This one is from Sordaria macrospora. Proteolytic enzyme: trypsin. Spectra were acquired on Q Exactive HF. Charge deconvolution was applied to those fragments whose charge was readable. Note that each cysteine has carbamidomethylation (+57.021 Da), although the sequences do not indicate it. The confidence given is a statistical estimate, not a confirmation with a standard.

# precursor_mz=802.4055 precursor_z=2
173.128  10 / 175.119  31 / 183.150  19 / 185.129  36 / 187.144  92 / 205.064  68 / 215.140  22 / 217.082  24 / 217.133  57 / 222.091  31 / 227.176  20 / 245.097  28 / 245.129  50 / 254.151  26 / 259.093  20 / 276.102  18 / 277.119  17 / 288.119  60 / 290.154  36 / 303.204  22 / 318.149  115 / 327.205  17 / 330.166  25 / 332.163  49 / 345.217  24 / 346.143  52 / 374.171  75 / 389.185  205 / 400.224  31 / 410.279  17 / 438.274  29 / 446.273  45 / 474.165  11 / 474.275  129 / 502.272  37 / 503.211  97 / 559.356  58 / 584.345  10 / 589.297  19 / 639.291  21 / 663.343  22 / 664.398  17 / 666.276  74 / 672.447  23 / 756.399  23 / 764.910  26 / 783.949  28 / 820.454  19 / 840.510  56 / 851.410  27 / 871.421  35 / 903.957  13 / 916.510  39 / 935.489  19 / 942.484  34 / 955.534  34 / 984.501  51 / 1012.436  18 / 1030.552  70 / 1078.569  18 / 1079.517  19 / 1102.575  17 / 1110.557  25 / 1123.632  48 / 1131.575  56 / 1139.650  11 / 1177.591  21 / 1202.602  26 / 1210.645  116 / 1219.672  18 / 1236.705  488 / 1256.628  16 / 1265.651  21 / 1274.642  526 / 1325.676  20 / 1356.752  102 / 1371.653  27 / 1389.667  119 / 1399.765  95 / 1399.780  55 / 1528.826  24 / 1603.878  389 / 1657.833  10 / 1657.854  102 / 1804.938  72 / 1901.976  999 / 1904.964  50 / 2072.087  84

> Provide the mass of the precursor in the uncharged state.
The calculation (m/z − 1.00728) × 2 returns 1602.796 Da.

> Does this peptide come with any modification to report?
Yes (oxidation on M5).

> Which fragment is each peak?
  175.119 y1
  446.273 y4
  559.356 y5
  672.447 y6
  916.510 y8
  1030.552 y9
  1177.591 y10
  589.297 y10++
  1274.642 y11
  1389.667 y12
  215.140 b2
  330.166 b3
  1210.645 y11-CH4SO
  1256.628 y11-H2O
  1325.676 y12-CH4SO
  1371.653 y12-H2O
  187.144 a2

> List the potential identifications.
TIDPM[Oxidation]NDEILSALR
Estimated confidence: 99%
Lower-ranked matches: none found

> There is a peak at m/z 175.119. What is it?
Ion y1 is the peak at m/z 175.119: the last residue (R), charge 1+.

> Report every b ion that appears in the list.
b2 and b3.

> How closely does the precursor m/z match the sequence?
The calculated value is m/z 802.4034, and the resulting error is +2.6 ppm.

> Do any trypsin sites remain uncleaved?
Count: 0.